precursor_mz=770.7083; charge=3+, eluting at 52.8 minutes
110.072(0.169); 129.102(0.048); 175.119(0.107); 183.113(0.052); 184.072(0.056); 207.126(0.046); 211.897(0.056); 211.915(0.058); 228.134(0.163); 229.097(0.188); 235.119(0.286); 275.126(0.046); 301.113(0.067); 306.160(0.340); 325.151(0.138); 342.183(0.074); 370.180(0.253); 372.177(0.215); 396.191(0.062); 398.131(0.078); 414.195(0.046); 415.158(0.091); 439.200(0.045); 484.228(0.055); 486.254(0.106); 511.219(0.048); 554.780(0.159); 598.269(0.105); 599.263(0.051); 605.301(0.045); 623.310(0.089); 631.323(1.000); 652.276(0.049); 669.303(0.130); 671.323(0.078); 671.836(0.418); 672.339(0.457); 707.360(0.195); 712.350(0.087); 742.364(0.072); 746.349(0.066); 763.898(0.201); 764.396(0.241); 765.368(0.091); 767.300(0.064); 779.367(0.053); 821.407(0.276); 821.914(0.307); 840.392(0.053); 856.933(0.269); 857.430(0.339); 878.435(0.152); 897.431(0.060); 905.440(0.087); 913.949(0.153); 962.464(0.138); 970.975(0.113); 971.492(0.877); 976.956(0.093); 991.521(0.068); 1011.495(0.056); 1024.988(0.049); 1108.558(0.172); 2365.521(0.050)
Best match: C[Pyro-carbamidomethyl]LLNNADLAPHHPKDPVEMR
Confidence: 70%
Precursor neutral mass: 2309.103 Da
Assignments: 110.072 Imm-H, 175.119 y(1), 207.126 int PH-CO, 228.134 int LN, 229.097 a(2), 235.119 int PH, 275.126 int HH, 301.113 int NAD, 306.160 y(2), 342.183 a(3), 370.180 b(3), 372.177 int PHH, 414.195 int NADL, 415.158 int NNAD, 484.228 b(4), 486.254 y(8) 2+, 554.780 y(9) 2+, 598.269 b(5), 623.310 y(10) 2+, 631.323 y(5), 652.276 b(6)-NH3, 669.303 b(6), 671.836 y(11) 2+, 672.339 y(11) 2+ isotope, 707.360 y(12) 2+, 712.350 int PHHPKD, 746.349 y(6), 763.898 y(13) 2+, 764.396 y(13) 2+ isotope, 767.300 b(7)-NH3, 821.407 y(14) 2+, 821.914 y(14) 2+ isotope, 840.392 b(15) 2+, 856.933 y(15) 2+, 857.430 y(7)-NH3, 905.440 y(16)-NH3 2+, 913.949 y(16) 2+, 962.464 y(17)-NH3 2+, 970.975 y(17) 2+, 971.492 y(8), 1108.558 y(9)

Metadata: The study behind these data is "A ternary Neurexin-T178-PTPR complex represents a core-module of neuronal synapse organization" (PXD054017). The study's record names Mus musculus and Rattus norvegicus. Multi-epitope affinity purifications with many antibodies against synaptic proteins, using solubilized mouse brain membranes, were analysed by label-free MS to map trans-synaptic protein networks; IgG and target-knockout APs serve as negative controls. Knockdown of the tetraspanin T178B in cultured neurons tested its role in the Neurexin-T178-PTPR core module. The sample: genotype: T178B knockdown (shRNA); treatment: affinity purification with anti-PTPRS; method: Q Exactive HF-X, HCD top25. Proteins were proteolysed with trypsin.